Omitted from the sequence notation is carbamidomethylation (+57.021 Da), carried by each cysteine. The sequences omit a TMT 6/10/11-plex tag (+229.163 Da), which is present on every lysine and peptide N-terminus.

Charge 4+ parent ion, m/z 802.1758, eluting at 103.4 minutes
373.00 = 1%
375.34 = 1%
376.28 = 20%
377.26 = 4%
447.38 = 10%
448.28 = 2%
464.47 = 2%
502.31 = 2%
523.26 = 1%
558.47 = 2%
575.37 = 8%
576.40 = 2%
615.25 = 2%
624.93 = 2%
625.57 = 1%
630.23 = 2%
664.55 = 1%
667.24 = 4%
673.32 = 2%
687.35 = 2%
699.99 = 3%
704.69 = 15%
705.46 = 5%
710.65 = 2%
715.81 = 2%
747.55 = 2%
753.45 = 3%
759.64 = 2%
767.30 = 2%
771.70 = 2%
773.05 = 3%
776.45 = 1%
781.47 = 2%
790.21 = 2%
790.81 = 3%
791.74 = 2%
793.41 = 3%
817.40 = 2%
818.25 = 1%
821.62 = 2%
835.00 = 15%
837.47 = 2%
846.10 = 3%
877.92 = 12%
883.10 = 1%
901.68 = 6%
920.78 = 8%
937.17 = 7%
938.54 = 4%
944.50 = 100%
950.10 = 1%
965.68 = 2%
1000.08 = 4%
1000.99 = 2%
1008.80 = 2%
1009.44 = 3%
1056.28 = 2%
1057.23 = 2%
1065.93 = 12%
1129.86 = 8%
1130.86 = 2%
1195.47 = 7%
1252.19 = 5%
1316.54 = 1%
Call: VKDQEEELDEQAGSIQMLEQAK (0.99)
Protein's organism: Mus musculus
Order not shown by the fragments: V1-D9, E10-G13, S14-M17
Assignments:
- 376.28: y1
- 377.26: y1 M+1
- 447.38: y2
- 448.28: y2 M+1
- 575.37: y3
- 576.40: y3 M+1
- 687.35: y4-NH3
- 704.69: y4
- 773.05: b9++
- 944.50: b21+++
- 965.68: b13++
- 1000.08: b14-H2O++
- 1065.93: b15++ or y17-H2O++
- 1195.47: b17++

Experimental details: Organism of origin: Mus musculus. Digestion protease: trypsin. Fragmentation was done with CID. MS2 resolution: low (0.5 m/z tolerance).